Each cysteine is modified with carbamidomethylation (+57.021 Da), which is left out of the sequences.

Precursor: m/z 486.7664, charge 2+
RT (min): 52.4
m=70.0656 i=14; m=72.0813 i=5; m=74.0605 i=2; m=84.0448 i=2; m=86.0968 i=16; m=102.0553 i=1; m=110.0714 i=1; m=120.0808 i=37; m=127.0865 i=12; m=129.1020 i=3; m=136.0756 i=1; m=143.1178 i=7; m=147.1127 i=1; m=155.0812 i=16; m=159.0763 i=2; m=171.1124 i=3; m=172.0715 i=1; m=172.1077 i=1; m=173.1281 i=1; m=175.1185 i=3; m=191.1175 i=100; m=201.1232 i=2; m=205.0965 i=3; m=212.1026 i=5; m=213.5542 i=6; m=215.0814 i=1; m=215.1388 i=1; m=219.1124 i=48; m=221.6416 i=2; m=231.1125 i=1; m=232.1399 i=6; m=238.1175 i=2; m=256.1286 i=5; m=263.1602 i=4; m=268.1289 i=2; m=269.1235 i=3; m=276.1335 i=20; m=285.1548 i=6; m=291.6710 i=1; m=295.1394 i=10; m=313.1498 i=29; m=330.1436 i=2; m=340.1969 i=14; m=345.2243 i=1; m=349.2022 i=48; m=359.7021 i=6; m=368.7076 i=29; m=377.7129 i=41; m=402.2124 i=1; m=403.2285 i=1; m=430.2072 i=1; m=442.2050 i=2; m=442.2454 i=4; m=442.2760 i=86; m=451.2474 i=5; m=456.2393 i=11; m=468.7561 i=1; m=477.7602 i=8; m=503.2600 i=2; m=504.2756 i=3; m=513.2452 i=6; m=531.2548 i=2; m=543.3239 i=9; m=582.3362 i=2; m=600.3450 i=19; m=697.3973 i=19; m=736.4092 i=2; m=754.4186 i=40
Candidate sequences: {"AFGPGTPIGR": "high"}
Modifications: none | Elemental formula: C44H69N13O12 | Calculated mass: 971.5189 Da | Bonds covered: 9 of 9 | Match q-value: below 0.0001 | Protein's organism: Cryptococcus neoformans | Stretches of unproven order: none
Assignments: 70.0656 -> P immonium | 74.0605 -> T immonium | 86.0968 -> L/I immonium | 120.0808 -> F immonium | 127.0865 -> internal-GP-CO | 143.1178 -> internal-IG-CO | 155.0812 -> internal-GP | 159.0763 -> internal-GT | 171.1124 -> internal-IG | 175.1185 -> y1 | 191.1175 -> a2 | 205.0965 -> internal-FG | 212.1026 -> internal-GPG | 219.1124 -> b2 | 232.1399 -> y2 | 238.1175 -> internal-PGT-H2O | 256.1286 -> internal-PGT | 263.1602 -> y5-H2O++ | 276.1335 -> b3 | 291.6710 -> y6-H2O++ | 313.1498 -> internal-GPGT | 340.1969 -> y7-H2O++ | 345.2243 -> y3 | 349.2022 -> y7++ | 368.7076 -> y8-H2O++ | 377.7129 -> y8++ | 402.2124 -> a5 | 430.2072 -> b5 | 442.2454 -> y9-H2O++ | 442.2760 -> y4 | 451.2474 -> y9++ | 477.7602 -> p-H2O++ | 503.2600 -> a6 | 513.2452 -> b6-H2O | 531.2548 -> b6 | 543.3239 -> y5 | 582.3362 -> y6-H2O | 600.3450 -> y6 | 697.3973 -> y7 | 736.4092 -> y8-H2O | 754.4186 -> y8

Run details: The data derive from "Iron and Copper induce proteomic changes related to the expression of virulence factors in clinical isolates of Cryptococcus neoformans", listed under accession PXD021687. The sample is from Cryptococcus neoformans VNI. Cells were broken by bead beating in lysis buffer and the cytoplasmic extract was cleaned on a concentrator gel. Proteins were reduced, alkylated and digested in-gel with trypsin. Label-free nanoLC-MS/MS was run on an EASY-nLC1000 with a Q Exactive HF. Sample details: strain: clinical isolate 2807 (VNI); material: cytoplasmic protein extract of yeast cells; medium: minimal medium. The digesting enzyme was trypsin. Mass spectrometer used: Q Exactive HF.